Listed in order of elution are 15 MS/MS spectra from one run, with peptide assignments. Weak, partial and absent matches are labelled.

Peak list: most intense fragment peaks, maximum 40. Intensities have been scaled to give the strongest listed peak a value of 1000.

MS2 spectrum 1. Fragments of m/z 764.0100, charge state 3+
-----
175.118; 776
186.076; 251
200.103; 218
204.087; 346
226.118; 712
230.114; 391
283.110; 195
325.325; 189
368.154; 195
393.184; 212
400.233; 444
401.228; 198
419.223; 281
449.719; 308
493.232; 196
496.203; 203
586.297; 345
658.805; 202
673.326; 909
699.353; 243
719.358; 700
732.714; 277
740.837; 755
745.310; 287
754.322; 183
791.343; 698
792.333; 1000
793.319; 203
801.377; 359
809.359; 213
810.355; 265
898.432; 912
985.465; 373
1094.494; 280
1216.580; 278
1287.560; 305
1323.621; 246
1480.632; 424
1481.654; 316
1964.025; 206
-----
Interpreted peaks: 175.12 is y(1) +R | 400.23 is y(3) +PQ | 586.30 is y(5) +GE | 673.33 is y(6) +S | 801.38 is y(7) +Q | 898.43 is y(8) +P | 449.72 is y(8)++ | 985.47 is y(9) +S | 493.23 is y(9)++ | 740.84 is y(14)++ | 200.10 is b(2) +QA | 809.36 is b(8) | 368.15 is b(4)-NH3 | 791.34 is b(8)-H2O | 792.33 is b(8)-NH3 | 226.12 is internal PQ | 496.20 is internal PPGED
What it could be:
1. QAQGTGHEPPGEDSPQSGEPQR selected as M+1 (90%)
Theoretical neutral mass: 2288.0054 Da

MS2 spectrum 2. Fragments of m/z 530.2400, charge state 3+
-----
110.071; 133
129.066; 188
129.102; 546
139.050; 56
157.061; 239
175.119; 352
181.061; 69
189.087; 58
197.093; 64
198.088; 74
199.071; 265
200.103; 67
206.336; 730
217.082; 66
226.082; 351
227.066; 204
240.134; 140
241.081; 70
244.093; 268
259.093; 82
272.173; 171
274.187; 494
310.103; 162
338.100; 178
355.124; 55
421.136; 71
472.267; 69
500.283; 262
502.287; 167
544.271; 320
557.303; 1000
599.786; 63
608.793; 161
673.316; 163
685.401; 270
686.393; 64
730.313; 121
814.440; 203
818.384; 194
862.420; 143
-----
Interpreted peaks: 175.12 is y(1) +R | 274.19 is y(2) +V | 500.28 is y(4) +PE | 557.30 is y(5) +G | 685.40 is y(6) +K | 814.44 is y(7) +E | 544.27 is y(10)++ +GSE | 608.79 is y(11)++ +E | 673.32 is y(12)++ +E | 244.09 is b(2) +(ac)-SN | 599.79 is y(11)-H2O++ | 226.08 is b(2)-H2O | 227.07 is b(2)-NH3 | 355.12 is b(3)-H2O | 189.09 is internal SE-CO | 199.07 is internal SE-H2O | 217.08 is internal SE | 241.08 is internal EE-H2O | 259.09 is internal EE
What it could be:
1. (ac)-SNEEGSEEKGPEVR (99%)
Theoretical neutral mass: 1587.7013 Da

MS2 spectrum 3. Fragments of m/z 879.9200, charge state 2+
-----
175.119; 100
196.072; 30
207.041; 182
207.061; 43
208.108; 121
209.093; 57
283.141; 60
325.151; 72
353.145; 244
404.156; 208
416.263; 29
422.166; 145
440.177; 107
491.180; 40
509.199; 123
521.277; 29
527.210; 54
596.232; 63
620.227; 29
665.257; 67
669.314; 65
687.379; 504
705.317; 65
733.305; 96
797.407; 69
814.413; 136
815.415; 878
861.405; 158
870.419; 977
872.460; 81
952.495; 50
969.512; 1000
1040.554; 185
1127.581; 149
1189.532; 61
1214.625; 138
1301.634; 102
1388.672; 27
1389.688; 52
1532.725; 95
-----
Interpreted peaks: 175.12 is y(1) +R | 687.38 is y(7) | 872.46 is y(9) +GQ | 969.51 is y(10) +P | 1040.55 is y(11) +A | 1127.58 is y(12) +S | 1214.63 is y(13) +S | 1301.63 is y(14) +S | 1388.67 is y(15) +S | 1532.73 is y(17) +GS | 283.14 is b(3) +QPG | 952.50 is y(10)-NH3 | 208.11 is b(2)-H2O | 209.09 is b(2)-NH3 | 353.15 is b(4)-NH3 | 440.18 is b(5)-NH3 | 527.21 is b(6)-NH3 | 870.42 is precursor-H2O++
What it could be:
1. QPGSSSSSAPGQPSTGVAR selected as M+1 (85%)
Theoretical neutral mass: 1756.8340 Da

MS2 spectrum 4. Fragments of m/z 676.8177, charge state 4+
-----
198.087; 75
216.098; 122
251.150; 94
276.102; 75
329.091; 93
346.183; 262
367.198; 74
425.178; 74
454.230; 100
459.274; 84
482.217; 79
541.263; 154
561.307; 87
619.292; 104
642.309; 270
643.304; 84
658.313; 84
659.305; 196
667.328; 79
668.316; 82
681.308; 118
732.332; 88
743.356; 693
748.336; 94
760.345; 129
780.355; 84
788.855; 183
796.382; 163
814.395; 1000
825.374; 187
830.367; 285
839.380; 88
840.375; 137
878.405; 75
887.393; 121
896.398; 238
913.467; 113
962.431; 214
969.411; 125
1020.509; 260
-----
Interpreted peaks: 367.20 is y(3) +GYK | 454.23 is y(4) +S | 541.26 is y(5) +S | 642.31 is y(6) +T | 743.36 is y(7) +T | 814.40 is y(8) +A | 913.47 is y(9) +V | 425.18 is b(4) | 825.37 is b(8) | 962.43 is b(9) +H | 681.31 is b(13)++ | 760.35 is b(15)++ +TG | 788.86 is b(16)++ +G | 839.38 is b(17)++ +T | 896.40 is b(18)++ +N | 796.38 is y(8)-H2O | 830.37 is b(17)-H2O++ | 887.39 is b(18)-H2O++ | 198.09 is internal TN-H2O | 216.10 is internal TN
What it could be:
1. DTAHTEAVHPSTNTGGTNVATTSSGYK (99%)
Theoretical neutral mass: 2703.2372 Da

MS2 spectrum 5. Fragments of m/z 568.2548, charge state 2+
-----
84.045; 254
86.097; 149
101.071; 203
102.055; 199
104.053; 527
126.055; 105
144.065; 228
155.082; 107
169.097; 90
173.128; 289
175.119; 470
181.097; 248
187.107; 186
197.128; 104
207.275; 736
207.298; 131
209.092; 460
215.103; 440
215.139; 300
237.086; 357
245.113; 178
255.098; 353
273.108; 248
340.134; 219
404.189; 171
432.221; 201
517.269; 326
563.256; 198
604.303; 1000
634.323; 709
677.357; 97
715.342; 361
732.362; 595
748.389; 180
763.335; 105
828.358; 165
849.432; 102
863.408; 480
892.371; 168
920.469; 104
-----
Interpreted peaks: 175.12 is y(1) +R | 404.19 is y(3) +ND | 517.27 is y(4) +L | 604.30 is y(5) +S | 732.36 is y(6) +Q | 863.41 is y(7) +M | 273.11 is b(2) +(ac)-ET | 715.34 is y(6)-NH3 | 255.10 is b(2)-H2O | 828.36 is b(7)-H2O | 144.07 is a(1) | 245.11 is a(2) | 84.05 is Imm-E-H2O | 86.10 is Imm-L/I | 101.07 is Imm-Q | 102.06 is Imm-E | 104.05 is Imm-M
What it could be:
1. (ac)-ETMQSLNDR (99%)
Theoretical neutral mass: 1134.4975 Da

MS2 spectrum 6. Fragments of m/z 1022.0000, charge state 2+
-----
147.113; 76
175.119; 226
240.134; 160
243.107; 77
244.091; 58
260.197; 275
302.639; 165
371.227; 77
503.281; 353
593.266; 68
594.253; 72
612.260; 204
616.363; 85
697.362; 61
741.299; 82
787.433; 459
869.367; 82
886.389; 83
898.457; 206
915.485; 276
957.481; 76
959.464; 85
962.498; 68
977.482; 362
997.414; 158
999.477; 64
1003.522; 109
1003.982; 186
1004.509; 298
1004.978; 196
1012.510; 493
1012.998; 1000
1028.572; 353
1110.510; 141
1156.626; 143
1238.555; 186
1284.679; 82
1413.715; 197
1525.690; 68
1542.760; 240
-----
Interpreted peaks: 147.11 is y(1) +K | 260.20 is y(2) +L | 503.28 is y(4) +NE | 616.36 is y(5) +I | 787.43 is y(7) +GN | 915.49 is y(8) +Q | 1028.57 is y(9) +L | 1156.63 is y(10) +Q | 1284.68 is y(11) +Q | 1413.72 is y(12) +E | 1542.76 is y(13) +E | 957.48 is y(16)++ +NEK | 244.09 is b(2) +Q(deam)N | 371.23 is y(3)-H2O | 898.46 is y(8)-NH3 | 612.26 is b(5)-H2O | 741.30 is b(6)-H2O | 869.37 is b(7)-H2O | 997.41 is b(8)-H2O | 1110.51 is b(9)-H2O | 1238.56 is b(10)-H2O | 1013.00 is precursor-H2O++
What it could be:
1. Q(deam)NEKEEQQLQGNINELK (55%)
2. QNEKEEQQLQGNINELK selected as M+1 (40%)
3. QN(deam)EKEEQQLQGNINELK (5%)

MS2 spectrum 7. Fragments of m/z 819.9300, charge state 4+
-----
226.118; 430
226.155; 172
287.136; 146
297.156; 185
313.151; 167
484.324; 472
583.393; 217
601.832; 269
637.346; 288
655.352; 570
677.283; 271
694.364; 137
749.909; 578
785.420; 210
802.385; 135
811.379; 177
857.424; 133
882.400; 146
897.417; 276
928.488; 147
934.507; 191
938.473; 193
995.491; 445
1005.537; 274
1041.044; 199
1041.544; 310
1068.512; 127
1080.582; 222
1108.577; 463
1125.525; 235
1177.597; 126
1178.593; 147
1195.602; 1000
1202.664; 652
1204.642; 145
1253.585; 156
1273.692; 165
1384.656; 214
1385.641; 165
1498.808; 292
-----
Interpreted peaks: 484.32 is y(4) | 583.39 is y(5) +V | 1202.66 is y(11) | 601.83 is y(11)++ | 1273.69 is y(12) +A | 637.35 is y(12)++ | 1498.81 is y(14) +PQ | 749.91 is y(14)++ | 785.42 is y(15)++ +A | 928.49 is y(18)++ +SAQ | 1041.04 is y(20)++ +PQ | 694.36 is y(20)+++ | 655.35 is b(7) | 938.47 is b(10) +PGE | 995.49 is b(11) +G | 1108.58 is b(12) +I | 1195.60 is b(13) +S | 1177.60 is b(13)-H2O | 1178.59 is b(13)-NH3 | 1080.58 is a(12) | 226.12 is internal PQ | 287.14 is internal QSA | 297.16 is internal QAP | 313.15 is internal SPQ | 1041.54 is y(20)++ isotope
What it could be:
1. RVASGPSPGEGISPQSAQAPQAPGDNHVVPVLR selected as M+1 (90%)
Theoretical neutral mass: 3274.6807 Da

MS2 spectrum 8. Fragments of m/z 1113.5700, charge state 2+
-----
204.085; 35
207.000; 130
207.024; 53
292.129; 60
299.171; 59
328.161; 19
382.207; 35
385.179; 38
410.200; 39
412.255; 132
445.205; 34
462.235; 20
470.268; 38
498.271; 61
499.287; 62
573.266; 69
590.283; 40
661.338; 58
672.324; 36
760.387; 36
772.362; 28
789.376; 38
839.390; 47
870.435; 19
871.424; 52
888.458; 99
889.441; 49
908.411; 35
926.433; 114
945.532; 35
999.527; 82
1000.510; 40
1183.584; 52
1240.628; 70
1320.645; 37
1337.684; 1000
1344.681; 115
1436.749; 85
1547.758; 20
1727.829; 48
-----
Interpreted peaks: 412.26 is y(4) | 499.29 is y(5) +S | 999.53 is y(9) | 1240.63 is y(12) +GPS | 1337.68 is y(13) +P | 1436.75 is y(14) +V | 328.16 is b(3) +AQQ | 385.18 is b(4) +G | 498.27 is b(5) +L | 661.34 is b(6) +Y | 888.46 is b(8) +QV | 1320.65 is y(13)-NH3 | 772.36 is b(7)-NH3 | 870.44 is b(8)-H2O | 871.42 is b(8)-NH3 | 470.27 is a(5) | 292.13 is internal YQ | 299.17 is internal QGL | 382.21 is internal QVPG | 410.20 is internal PSPQ | 462.24 is internal QGLY
What it could be:
1. AQQGLYQVPGPSPQFQSPPAK selected as M+1 (90%)
Theoretical neutral mass: 2224.1277 Da

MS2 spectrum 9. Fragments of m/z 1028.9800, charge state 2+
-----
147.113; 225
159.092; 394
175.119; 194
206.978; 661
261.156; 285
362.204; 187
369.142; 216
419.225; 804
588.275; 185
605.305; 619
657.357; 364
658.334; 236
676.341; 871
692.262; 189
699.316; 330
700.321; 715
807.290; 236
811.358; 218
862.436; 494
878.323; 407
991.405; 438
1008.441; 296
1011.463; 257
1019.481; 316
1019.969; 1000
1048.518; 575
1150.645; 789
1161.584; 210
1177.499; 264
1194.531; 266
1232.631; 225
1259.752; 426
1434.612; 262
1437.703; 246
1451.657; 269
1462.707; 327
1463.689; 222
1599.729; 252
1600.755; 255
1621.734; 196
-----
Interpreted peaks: 147.11 is y(1) +K | 261.16 is y(2) +N | 362.20 is y(3) +T | 419.23 is y(4) +G | 605.31 is y(5) +W | 676.34 is y(6) +A | 862.44 is y(8) +SV | 1048.52 is y(9) +W | 1232.63 is y(11) +AI | 1462.71 is y(13) +DD | 1008.44 is b(9) | 1194.53 is b(10) +W | 1451.66 is b(13) +SVA | 588.28 is y(5)-NH3 | 658.33 is y(6)-H2O | 369.14 is b(3)-NH3 | 692.26 is b(6)-NH3 | 807.29 is b(7)-NH3 | 878.32 is b(8)-NH3 | 991.41 is b(9)-NH3 | 1177.50 is b(10)-NH3 | 1434.61 is b(13)-NH3 | 1019.48 is precursor-H2O++ | 1019.97 is precursor-NH3++ | 159.09 is Imm-W
What it could be:
1. QEQAHDDAIWSVAWGTNK selected as M+1 (90%)
Theoretical neutral mass: 2054.9446 Da

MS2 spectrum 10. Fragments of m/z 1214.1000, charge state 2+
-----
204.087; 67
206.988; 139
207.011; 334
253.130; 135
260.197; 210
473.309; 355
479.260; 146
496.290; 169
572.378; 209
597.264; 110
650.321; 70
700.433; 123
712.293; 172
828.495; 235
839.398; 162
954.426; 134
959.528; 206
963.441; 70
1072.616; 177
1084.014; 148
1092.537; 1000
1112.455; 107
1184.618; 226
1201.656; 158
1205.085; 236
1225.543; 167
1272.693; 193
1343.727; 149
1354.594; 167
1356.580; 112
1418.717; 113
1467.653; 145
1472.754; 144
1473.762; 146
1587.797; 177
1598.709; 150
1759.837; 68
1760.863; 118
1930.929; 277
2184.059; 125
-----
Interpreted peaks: 260.20 is y(2) +LK | 473.31 is y(4) +NV | 572.38 is y(5) +V | 700.43 is y(6) +Q | 828.50 is y(7) +Q | 959.53 is y(8) +M | 1072.62 is y(9) +L | 1201.66 is y(10) +E | 1272.69 is y(11) +A | 1343.73 is y(12) +A | 1472.75 is y(13) +E | 1587.80 is y(14) +D | 1759.84 is y(16) +GD | 1930.93 is y(18) +GN | 2184.06 is y(21) +PGV | 1092.54 is y(21)++ | 496.29 is b(5) | 839.40 is b(9) | 954.43 is b(10) +D | 1225.54 is b(13) +EAA | 1354.59 is b(14) +E | 1467.65 is b(15) +L | 1598.71 is b(16) +M | 1084.01 is b(21)++ | 1184.62 is y(10)-NH3 | 479.26 is b(5)-NH3 | 650.32 is b(7)-NH3 | 1205.09 is precursor-NH3++ | 1473.76 is y(13) isotope
What it could be:
1. KNPGVGNGDDEAAELMQQVNVLK selected as M+1 (90%)
Theoretical neutral mass: 2425.1907 Da

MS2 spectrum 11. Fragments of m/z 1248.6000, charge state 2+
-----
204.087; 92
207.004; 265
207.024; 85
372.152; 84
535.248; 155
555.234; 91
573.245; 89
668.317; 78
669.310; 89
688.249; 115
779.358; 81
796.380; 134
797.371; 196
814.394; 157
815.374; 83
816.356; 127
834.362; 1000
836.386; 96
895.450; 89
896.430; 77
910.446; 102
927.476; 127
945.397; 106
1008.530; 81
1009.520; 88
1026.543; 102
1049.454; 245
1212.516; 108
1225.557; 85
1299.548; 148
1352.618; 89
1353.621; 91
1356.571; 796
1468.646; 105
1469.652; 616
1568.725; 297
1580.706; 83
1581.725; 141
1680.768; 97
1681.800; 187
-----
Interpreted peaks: 535.25 is y(4) | 834.36 is y(7) +PSD | 1049.45 is y(9) +SQ | 1212.52 is y(10) +Y | 1299.55 is y(11) +S | 1356.57 is y(12) +G | 1469.65 is y(13) +I | 1568.73 is y(14) +V | 1681.80 is y(15) +L | 814.39 is b(7) | 927.48 is b(8) +L | 1026.54 is b(9) +V | 816.36 is y(7)-H2O | 945.40 is y(8)-NH3 | 896.43 is y(16)-H2O++ | 669.31 is b(6)-NH3 | 796.38 is b(7)-H2O | 797.37 is b(7)-NH3 | 910.45 is b(8)-NH3 | 1008.53 is b(9)-H2O | 1009.52 is b(9)-NH3 | 372.15 is internal NEQ
What it could be:
1. ISIENEQLVIGSYSQPSDSWDK selected as M+1 (90%)
Theoretical neutral mass: 2494.1864 Da

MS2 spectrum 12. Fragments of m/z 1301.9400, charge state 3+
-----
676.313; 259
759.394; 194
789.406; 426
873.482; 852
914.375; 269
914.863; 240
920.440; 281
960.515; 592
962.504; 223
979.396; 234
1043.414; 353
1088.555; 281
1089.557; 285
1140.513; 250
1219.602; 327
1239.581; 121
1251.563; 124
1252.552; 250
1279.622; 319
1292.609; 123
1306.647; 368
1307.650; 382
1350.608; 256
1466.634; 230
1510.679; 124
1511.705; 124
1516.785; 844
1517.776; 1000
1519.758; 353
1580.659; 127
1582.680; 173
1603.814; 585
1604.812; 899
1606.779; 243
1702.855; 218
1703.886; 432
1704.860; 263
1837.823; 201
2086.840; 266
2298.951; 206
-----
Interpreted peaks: 873.48 is y(8) | 960.52 is y(9) +S | 1219.60 is y(11) +MQ | 1306.65 is y(12) +S | 1516.79 is y(14) +PL | 1603.81 is y(15) +S | 1140.51 is b(10) | 1837.82 is y(33)-H2O++ | 759.39 is b(7)-H2O | 1307.65 is y(12) isotope | 1517.78 is y(14) isotope | 1604.81 is y(15) isotope
What it could be:
1. PNPAHFIM(ox)TDDVDDMDEEIVSPLSMQSPSLQSSVR (75%)
2. PNPAHFIMTDDVDDM(ox)DEEIVSPLSMQSPSLQSSVR (10%)

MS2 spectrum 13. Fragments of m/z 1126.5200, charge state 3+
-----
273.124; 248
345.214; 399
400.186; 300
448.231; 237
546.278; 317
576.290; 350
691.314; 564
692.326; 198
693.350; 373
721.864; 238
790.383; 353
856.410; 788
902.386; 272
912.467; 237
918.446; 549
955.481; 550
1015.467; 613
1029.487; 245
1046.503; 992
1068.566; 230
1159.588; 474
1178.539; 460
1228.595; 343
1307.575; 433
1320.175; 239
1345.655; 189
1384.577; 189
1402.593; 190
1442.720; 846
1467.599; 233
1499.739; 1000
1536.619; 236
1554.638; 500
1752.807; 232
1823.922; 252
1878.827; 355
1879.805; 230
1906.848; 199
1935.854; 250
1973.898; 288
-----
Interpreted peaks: 448.23 is y(3) +SWR | 576.29 is y(4) +Q | 691.31 is y(5) +D | 790.38 is y(6) +V | 918.45 is y(7) +Q | 1046.50 is y(8) +Q | 1159.59 is y(9) +I | 1345.66 is y(10) +W | 1442.72 is y(11) +P | 721.86 is y(11)++ | 1499.74 is y(12) +G | 1823.92 is y(15) +PNL | 912.47 is y(15)++ | 902.39 is b(7) | 1015.47 is b(8) +L | 1178.54 is b(9) +Y | 1307.58 is b(10) +E | 1467.60 is b(11) +C(cam) | 1554.64 is b(12) +S | 1878.83 is b(15) +PNL | 1935.85 is b(16) +G | 1029.49 is y(8)-NH3 | 1536.62 is b(12)-H2O
What it could be:
1. HFIQDTC(cam)LYEC(cam)SPNLGPWIQQVDQSWR (70%)
2. HFIQDTC(cam)LYEC(cam)SPNLGPWIQQVN(deam)QSWR (20%)

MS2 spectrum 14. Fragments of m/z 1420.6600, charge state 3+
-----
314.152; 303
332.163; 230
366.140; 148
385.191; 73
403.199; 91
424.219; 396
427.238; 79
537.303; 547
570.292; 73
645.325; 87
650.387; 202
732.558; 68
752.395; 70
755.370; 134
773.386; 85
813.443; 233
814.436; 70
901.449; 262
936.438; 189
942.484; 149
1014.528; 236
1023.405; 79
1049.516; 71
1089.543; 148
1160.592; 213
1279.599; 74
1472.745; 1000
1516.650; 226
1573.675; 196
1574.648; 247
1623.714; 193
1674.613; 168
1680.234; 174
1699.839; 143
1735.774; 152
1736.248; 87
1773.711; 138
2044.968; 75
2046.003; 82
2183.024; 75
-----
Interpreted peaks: 424.22 is y(3) +YNK | 537.30 is y(4) +L | 650.39 is y(5) +I | 813.44 is y(6) +Y | 942.48 is y(7) +E | 1089.54 is y(8) +F | 1160.59 is y(9) +A | 1472.75 is y(12) +PSQ | 1699.84 is y(15) +GGL | 2044.97 is y(18) +GC(cam)Q | 1279.60 is y(22)++ | 1516.65 is y(26)++ | 1623.71 is y(28)++ +VD | 1680.23 is y(29)++ +L | 332.16 is b(3) +MLS | 645.33 is b(6) +LAE | 773.39 is b(7) +Q | 901.45 is b(8) +Q | 1014.53 is b(9) +L | 1735.77 is y(30)-NH3++ | 314.15 is b(3)-H2O | 427.24 is b(4)-H2O | 755.37 is b(7)-H2O
What it could be:
1. MLSLAEQQLVDC(cam)AQDFN(deam)NHGC(cam)QGGLPSQAFEYILYNK (30%)
2. MLSLAEQQLVDC(cam)AQDFNN(deam)HGC(cam)QGGLPSQAFEYILYNK (25%)
3. MLSLAEQQLVDC(cam)AQDFNNHGC(cam)Q(deam)GGLPSQAFEYILYNK (20%)
4. MLSLAEQQLVDC(cam)AQDFNNHGC(cam)QGGLPSQAFEYILYNK selected as M+1 (5%)

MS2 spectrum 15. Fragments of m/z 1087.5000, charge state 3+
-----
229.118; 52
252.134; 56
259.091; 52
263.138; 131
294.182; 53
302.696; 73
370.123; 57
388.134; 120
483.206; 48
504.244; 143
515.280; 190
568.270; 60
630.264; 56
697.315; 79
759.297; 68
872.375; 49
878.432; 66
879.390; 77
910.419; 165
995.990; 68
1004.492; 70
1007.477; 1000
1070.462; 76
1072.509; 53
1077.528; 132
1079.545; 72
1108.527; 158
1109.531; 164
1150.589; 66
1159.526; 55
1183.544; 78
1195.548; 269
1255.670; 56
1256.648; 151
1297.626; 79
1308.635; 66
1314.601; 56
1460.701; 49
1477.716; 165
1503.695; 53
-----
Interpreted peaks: 568.27 is y(5) | 697.32 is y(6) +E | 910.42 is y(9) +GGV | 1007.48 is y(10) +P | 504.24 is y(10)++ | 1108.53 is y(11) +T | 1195.55 is y(12) +S | 1308.64 is y(13) +L | 259.09 is b(2) +EE | 388.13 is b(3) +E | 630.26 is b(5) +IE | 759.30 is b(6) +E | 872.38 is b(7) +L | 1077.53 is y(20)-H2O++ | 370.12 is b(3)-H2O | 483.21 is b(4)-H2O | 1070.46 is b(9)-H2O | 1183.54 is b(10)-H2O | 229.12 is internal LD | 1109.53 is y(11) isotope
What it could be:
1. EEEIEELDTLLSNFC(cam)ELSTPGGVENSYGK selected as M+1 (80%)
2. EEEIEELDTLLSN(deam)FC(cam)ELSTPGGVENSYGK (10%)

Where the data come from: The sample was obtained from Homo sapiens. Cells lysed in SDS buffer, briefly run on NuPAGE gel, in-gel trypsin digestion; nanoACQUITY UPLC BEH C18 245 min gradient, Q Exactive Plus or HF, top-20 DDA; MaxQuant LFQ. Recorded for this sample: strain: OVISE; material: cultured cells; genotype: ARID1A mutant with tet-inducible wild-type ARID1A; treatment: doxycycline (ARID1A induction); dose: 1 µg/ml; time: 96 h; medium: RPMI 1640 with 10% fetal calf serum. Proteins were proteolysed with trypsin. Fragmentation type: HCD.